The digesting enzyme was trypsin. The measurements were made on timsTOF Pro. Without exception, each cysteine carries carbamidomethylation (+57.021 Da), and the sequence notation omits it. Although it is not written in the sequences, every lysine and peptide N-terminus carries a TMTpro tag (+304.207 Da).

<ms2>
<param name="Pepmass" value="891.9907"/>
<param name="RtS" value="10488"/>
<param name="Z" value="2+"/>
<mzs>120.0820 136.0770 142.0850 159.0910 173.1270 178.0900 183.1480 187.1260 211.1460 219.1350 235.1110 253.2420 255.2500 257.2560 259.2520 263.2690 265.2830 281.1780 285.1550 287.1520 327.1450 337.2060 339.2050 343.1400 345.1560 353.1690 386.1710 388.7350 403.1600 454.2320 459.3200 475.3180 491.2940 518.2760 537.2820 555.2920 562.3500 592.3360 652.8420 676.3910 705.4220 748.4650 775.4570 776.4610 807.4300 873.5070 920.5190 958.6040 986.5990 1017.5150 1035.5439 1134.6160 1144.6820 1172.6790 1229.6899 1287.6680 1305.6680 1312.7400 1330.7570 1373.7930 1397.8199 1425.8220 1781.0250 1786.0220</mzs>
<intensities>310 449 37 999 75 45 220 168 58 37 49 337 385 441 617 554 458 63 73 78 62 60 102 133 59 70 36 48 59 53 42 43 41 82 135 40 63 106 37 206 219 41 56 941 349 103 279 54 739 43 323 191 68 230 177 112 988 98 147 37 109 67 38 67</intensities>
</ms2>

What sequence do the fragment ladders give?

At charge 2+, a precursor m/z of 891.9907 gives a neutral mass of 1781.967 Da.

b series from the N-terminal end, starting value H+ (1.007):
b1 491.2940: +490.2867 = W with the terminal +304.21
b2 592.3360: +101.0420 = T
b3 705.4220: +113.0860 = L/I
b4 776.4610: +71.0390 = A
b5 873.5070: +97.0460 = P
b6 986.5990: +113.0920 = L/I
b7 1172.6790: +186.0800 = W
b8 1229.6899: +57.0109 = G
b9 1330.7570: +101.0671 = T
Step from the final b ion to the whole peptide (MH+ - H2O): 434.21 = an open gap

From these steps alone: WTLAPLWGT[gap 434.21]. Any L could be I.

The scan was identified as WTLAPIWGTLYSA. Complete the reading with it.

The gap of 434.21 is LYSA, calculated 434.217.
Peptide mass: 1781.968 Da (calculated).

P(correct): 0.99
Marked peaks: 136.0770 Imm-Y, 159.0910 Imm-W, 327.1450 internal WGT-H2O, 345.1560 internal WGT, 491.2940 b1, 555.2920 internal PIWGT, 592.3360 b2, 705.4220 b3, 748.4650 a4, 776.4610 b4, 873.5070 b5, 958.6040 a6, 986.5990 b6, 1144.6820 a7, 1172.6790 b7, 1229.6899 b8, 1312.7400 b9-H2O, 1330.7570 b9, 1425.8220 b10-H2O